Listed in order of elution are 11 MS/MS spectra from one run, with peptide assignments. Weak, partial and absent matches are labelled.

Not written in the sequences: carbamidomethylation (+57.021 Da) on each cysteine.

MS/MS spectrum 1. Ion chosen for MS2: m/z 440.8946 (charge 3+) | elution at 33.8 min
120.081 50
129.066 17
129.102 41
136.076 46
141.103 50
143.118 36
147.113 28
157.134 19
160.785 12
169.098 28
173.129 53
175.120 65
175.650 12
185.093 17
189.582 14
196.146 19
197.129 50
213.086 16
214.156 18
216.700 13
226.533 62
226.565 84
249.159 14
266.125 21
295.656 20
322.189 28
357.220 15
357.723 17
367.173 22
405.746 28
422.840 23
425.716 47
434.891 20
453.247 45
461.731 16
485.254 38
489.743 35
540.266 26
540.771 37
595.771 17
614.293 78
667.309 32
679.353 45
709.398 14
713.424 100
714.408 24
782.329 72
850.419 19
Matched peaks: 175.120: y(1), 322.189: y(2), 485.254: y(3), 614.293: y(4), 850.419: y(6), 425.716: y(6)^2+, 489.743: y(8)^2+, 540.266: y(9)^2+, 453.247: b(5)-H2O, 295.656: b(6)-H2O^2+, 214.156: a(2), 434.891: prec-H2O^3+, 266.125: int(GAH), 367.173: int(TGAH), 120.081: imm F, 136.076: imm Y
Top hit: QLTGAHVEYFR
Estimated probability: 99%
Precursor mass error: -0.2 ppm
Order not shown by the fragments: Q1-L2, G4-A5, H6-V7

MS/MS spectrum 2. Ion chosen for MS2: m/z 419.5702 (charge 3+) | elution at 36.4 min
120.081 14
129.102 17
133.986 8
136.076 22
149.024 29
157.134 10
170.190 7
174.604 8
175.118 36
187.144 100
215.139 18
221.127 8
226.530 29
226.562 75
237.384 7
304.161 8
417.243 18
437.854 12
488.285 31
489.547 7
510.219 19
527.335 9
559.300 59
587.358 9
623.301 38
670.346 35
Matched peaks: 175.118: y(1), 304.161: y(2), 417.243: y(3), 488.285: y(4), 587.358: y(5), 670.346: b(6)
Top hit: IRDAVDVALER
Estimated probability: 99%
Precursor mass error: +0.3 ppm
Order not shown by the fragments: I1-D6

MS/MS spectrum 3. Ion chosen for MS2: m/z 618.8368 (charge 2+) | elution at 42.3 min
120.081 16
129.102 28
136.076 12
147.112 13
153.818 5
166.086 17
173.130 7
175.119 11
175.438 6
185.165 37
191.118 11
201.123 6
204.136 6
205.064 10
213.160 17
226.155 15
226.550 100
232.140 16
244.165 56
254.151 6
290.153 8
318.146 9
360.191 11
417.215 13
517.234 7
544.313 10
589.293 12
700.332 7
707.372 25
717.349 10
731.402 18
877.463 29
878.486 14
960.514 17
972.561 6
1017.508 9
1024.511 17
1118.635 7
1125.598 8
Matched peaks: 147.112: y(1), 244.165: y(2), 544.313: y(6), 707.372: y(7), 877.463: y(9), 1024.511: y(10), 213.160: b(2), 360.191: b(3), 417.215: b(4), 129.102: y(1)-H2O, 226.155: y(2)-H2O, 960.514: y(10)-CH4SO, 185.165: a(2), 318.146: int(M[Oxidation]GL), 136.076: imm Y
Top hit: IVM[Oxidation]GLYGGSVPK
Estimated probability: 99%
Precursor mass error: +0.5 ppm
Protein match: Peptidyl-prolyl cis-trans isomerase (FOMPIDRAFT_1013814, S8G408)
Position in protein: 51-62
Order not shown by the fragments: I1-V2, G7-V10

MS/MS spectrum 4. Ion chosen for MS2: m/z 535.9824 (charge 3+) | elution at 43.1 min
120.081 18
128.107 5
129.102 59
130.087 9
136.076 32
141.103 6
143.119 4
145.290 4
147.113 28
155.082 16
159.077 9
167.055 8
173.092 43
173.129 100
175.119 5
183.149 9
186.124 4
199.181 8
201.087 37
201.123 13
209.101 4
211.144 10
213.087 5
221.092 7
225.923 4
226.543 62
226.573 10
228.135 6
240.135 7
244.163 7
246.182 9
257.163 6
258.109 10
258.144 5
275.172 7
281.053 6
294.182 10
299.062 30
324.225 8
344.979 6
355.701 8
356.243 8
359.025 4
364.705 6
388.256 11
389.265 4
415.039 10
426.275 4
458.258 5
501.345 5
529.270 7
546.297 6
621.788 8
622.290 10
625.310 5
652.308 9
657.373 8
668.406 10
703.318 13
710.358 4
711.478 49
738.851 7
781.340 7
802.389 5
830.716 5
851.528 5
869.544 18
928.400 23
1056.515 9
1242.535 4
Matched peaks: 147.113: y(1), 246.182: y(2), 458.258: y(4), 668.406: y(6), 529.270: b(5), 657.373: b(6), 364.705: b(7)^2+, 129.102: y(1)-H2O, 130.087: y(1)-NH3, 355.701: b(7)-H2O^2+
Top hit: RDTGVKAPLPLPDVK
Estimated probability: 90%
Precursor mass error: +0.2 ppm
Protein match: proline--tRNA ligase (FOMPIDRAFT_1128514, S8DXT1)
Position in protein: 584-598
Order not shown by the fragments: R1-V5, P8-L9, P10-L11, P12-D13
Probably mixed in: AEGTPLLLQK, 2+, precursor 535.32. Ions: 201.087: b(2), 258.109: b(3), 275.172: y(2), 388.256: y(3), 711.478: y(6), 869.544: y(8)

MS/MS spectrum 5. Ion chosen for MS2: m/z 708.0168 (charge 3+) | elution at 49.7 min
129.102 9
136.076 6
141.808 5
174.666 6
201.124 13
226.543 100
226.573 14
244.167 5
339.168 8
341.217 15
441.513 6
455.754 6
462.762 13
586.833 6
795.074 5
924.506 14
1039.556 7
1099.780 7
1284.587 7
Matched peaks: 244.167: y(2), 341.217: y(3), 924.506: y(9), 462.762: y(9)^2+, 1039.556: y(10), 129.102: y(1)-H2O, 339.168: b(3)-H2O, 201.124: a(2), 136.076: imm Y
Top hit: EVQDTFYLSDPAESKAPPK
Estimated probability: 60%

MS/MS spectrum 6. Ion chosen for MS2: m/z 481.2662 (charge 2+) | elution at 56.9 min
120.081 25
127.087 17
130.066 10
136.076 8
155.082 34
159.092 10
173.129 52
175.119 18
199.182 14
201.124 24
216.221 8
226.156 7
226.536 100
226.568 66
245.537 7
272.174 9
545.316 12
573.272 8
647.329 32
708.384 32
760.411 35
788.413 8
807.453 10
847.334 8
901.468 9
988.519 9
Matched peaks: 175.119: y(1), 545.316: y(4), 708.384: y(5), 807.453: y(6), 155.082: b(2), 127.087: a(2), 226.156: a(3), 136.076: imm Y, 159.092: imm W
Top hit: GPVYLWAR
Estimated probability: 99%
Precursor mass error: -0.3 ppm
Order not shown by the fragments: G1-P2, L5-A7

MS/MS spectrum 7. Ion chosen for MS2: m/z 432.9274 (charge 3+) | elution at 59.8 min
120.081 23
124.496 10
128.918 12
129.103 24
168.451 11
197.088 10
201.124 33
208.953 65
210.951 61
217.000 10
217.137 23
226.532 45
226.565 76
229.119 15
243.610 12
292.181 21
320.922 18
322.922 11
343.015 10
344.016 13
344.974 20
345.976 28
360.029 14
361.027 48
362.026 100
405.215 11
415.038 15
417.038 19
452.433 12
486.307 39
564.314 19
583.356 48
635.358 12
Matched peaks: 486.307: y(4), 583.356: y(5), 292.181: y(5)^2+, 229.119: b(2), 201.124: a(2), 120.081: imm F
Top hit: VEPFKLPPLTR
Estimated probability: 90%
Precursor mass error: +0.2 ppm
Order not shown by the fragments: V1-E2, P3-L6, P8-R11

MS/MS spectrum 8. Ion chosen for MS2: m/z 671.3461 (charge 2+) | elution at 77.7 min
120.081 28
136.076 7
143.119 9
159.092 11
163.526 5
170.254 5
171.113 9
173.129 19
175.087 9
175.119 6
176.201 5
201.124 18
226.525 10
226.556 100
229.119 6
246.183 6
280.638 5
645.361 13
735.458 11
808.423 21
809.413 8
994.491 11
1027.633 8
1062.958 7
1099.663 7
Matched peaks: 246.183: y(2), 645.361: y(6), 808.423: y(7), 201.124: b(2), 173.129: a(2), 120.081: imm F, 136.076: imm Y, 159.092: imm W
Top hit: SLFWYGVQDVK
Estimated probability: 99%
Precursor mass error: +0.9 ppm
Order not shown by the fragments: S1-L2, F3-W4, G6-D9, V10-K11

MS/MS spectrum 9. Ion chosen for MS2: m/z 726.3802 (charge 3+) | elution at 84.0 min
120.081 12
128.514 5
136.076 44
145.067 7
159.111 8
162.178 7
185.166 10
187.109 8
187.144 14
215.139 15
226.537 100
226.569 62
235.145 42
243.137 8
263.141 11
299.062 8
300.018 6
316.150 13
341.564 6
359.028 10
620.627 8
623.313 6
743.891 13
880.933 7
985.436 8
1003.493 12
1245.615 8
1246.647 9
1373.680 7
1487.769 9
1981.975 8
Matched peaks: 1003.493: y(8), 1245.615: y(10), 623.313: y(10)^2+, 1373.680: y(11), 743.891: y(12)^2+, 263.141: b(2), 235.145: a(2), 316.150: int(SVE), 136.076: imm Y
Top hit: YVSVELLQELDNGKVEWR
Estimated probability: 90%
Precursor mass error: +1.1 ppm
Protein match: DUF3074 domain-containing protein (FOMPIDRAFT_1136399, S8F313)
Position in protein: 172-189
Order not shown by the fragments: Y1-V2, S3-L6, E9-L10, D11-R18

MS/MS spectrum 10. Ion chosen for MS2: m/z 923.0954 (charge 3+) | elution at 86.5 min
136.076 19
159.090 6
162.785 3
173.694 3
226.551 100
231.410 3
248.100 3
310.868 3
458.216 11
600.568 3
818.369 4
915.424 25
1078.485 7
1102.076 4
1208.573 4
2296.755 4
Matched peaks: 818.369: y(7), 915.424: y(8), 458.216: y(8)^2+, 1078.485: y(9), 136.076: imm Y
Top hit: LLEDNALDGLDIDYEYPQNDSQAR
Estimated probability: 60%

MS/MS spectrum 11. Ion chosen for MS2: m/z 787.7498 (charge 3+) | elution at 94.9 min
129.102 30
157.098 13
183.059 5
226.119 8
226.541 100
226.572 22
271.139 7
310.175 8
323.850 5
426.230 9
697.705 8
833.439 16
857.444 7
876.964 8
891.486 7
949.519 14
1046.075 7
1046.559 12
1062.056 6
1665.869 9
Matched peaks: 310.175: y(2), 1665.869: y(13), 833.439: y(13)^2+, 876.964: y(14)^2+, 697.705: y(18)^3+, 157.098: b(2), 271.139: b(3), 129.102: a(2), 226.119: int(PGA)
Top hit: GVNPGALSPEEFKEIEQLLYK
Estimated probability: 90%
Precursor mass error: +0.5 ppm
Protein match: TauD/TfdA-like domain-containing protein (FOMPIDRAFT_1026099, S8DQ07)
Position in protein: 28-48
Order not shown by the fragments: G1-V2, P4-L7, P9-L19, Y20-K21

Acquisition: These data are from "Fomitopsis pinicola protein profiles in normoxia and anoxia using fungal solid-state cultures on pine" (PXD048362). organism=Fomitopsis pinicola. The proteins had been digested by trypsin. Instrument used: Orbitrap Exploris 480.